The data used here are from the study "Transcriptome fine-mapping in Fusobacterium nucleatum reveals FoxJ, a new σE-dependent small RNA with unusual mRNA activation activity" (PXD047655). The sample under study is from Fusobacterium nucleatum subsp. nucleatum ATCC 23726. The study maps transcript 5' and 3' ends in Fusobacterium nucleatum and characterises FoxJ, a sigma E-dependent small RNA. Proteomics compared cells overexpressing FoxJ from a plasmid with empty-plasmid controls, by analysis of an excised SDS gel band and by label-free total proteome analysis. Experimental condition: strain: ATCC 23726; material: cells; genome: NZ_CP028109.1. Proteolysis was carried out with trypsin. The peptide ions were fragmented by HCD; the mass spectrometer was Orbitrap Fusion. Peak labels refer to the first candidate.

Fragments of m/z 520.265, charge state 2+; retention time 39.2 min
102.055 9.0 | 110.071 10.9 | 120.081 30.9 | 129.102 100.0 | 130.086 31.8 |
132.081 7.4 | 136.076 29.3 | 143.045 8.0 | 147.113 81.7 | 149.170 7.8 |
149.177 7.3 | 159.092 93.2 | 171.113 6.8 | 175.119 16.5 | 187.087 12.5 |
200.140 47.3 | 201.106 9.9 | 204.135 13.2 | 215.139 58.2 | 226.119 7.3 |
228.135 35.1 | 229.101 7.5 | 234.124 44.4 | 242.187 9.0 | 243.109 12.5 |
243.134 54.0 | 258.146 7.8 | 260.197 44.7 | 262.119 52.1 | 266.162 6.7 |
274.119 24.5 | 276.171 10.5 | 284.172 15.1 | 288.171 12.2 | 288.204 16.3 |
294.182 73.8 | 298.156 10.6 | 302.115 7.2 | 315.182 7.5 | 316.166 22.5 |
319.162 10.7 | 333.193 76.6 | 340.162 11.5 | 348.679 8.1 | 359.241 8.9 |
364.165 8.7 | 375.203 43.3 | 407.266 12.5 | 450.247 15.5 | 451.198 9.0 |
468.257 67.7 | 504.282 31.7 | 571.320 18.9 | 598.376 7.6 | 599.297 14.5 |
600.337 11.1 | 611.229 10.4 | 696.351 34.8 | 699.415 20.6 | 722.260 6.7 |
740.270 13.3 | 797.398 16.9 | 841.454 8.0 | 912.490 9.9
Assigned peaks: 102.06 is imm E; 110.07 is imm H; 129.10 is y1-H2O; 130.09 is y1-NH3; 147.11 is y1; 215.14 is a2; 226.12 is y4-NH3(2+); 243.13 is b2; 266.16 is y2-H2O; 284.17 is y2; 340.16 is y6-NH3(2+); 348.68 is y6(2+); 450.25 is y4-H2O; 468.26 is y4; 599.30 is y5; 696.35 is y6; 797.40 is y7
Shortlist:
  LETPMPSHK 0.99
Theoretical neutral mass: 1038.5168 Da
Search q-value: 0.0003
Protein match: Acetate kinase (ackA, Q8RED7)
Protein positions: 54-62
Organism: Fusobacterium nucleatum
Precursor neutral mass: 1038.515 Da
Residues the ladder does not order: L1-E2, P6-S7